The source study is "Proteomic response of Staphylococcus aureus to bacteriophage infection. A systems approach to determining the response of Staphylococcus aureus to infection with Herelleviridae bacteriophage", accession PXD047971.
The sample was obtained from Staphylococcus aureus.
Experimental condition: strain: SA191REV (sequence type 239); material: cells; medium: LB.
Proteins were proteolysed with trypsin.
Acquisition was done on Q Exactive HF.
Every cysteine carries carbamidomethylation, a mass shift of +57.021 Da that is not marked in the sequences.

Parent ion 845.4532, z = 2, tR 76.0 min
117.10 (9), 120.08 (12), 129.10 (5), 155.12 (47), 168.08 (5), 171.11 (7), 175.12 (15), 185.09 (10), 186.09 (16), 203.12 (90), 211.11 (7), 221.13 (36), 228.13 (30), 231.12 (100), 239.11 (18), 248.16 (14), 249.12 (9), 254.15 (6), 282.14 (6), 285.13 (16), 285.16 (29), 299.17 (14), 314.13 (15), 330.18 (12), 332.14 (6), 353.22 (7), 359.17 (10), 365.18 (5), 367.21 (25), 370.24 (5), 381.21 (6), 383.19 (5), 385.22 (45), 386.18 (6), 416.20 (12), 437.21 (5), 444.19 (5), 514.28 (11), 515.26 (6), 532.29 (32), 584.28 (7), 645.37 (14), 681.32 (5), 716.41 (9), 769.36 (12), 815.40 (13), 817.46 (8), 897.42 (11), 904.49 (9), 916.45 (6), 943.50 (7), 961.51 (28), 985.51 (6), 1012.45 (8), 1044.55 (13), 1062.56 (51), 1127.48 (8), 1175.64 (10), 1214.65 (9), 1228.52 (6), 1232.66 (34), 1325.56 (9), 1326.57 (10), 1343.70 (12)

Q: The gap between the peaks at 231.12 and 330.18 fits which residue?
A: Subtraction gives 99.06, which matches the residue mass of valine (V) (99.07).

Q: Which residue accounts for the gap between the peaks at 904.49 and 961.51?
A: The two peaks differ by 57.02; this matches glycine (G), residue mass 57.02.

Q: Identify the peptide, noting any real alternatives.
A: VMVQGITGSTALFHTK
Match probability: 0.99
Runners-up: none

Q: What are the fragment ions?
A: 248.16 is y2, 385.22 is y3, 532.29 is y4, 645.37 is y5, 716.41 is y6, 817.46 is y7, 904.49 is y8, 961.51 is y9, 1062.56 is y10, 1175.64 is y11, 1232.66 is y12, 231.12 is b2, 330.18 is b3, 515.26 is b5, 129.10 is y1-H2O, 367.21 is y3-H2O, 514.28 is y4-H2O, 943.50 is y9-H2O, 1044.55 is y10-H2O, 1214.65 is y12-H2O, 1343.70 is y13-NH3, 203.12 is a2, 171.11 is int GI, 186.09 is int QG, 228.13 is int VQ, 239.11 is int HT, 285.13 is int FH, 285.16 is int VQG, 299.17 is int QGI, 359.17 is int MVQ, 386.18 is int FHT, 416.20 is int MVQG, 120.08 is imm(F)
Apparently also in the isolation window: TFDPTDDQGQFFDR, charge 2, m/z 844.86; its peaks: 175.12 is y1, 249.12 is b2, 437.21 is y3, 584.28 is y4, 769.36 is y6, 897.42 is y7, 1012.45 is y8, 1127.48 is y9, 1228.52 is y10